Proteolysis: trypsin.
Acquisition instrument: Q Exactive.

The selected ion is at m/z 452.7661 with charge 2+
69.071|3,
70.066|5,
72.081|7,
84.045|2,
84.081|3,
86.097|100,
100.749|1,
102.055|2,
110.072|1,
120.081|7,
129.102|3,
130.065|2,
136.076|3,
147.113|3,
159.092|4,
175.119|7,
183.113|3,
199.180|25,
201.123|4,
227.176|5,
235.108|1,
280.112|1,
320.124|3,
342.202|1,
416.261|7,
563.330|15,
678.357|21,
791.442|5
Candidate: ILDFGIAR
Probability correct: 50%
Other possibilities: ILDFGLAR (50%)
Annotation for the first candidate: imm(L/I) (86.097) | a2 (199.180) | y6 (678.357) | y5 (563.330) | y1 (175.119) | imm(F) (120.081) | y4 (416.261) | b2 (227.176) | y7 (791.442) | internal DFG (320.124) | b3 (342.202)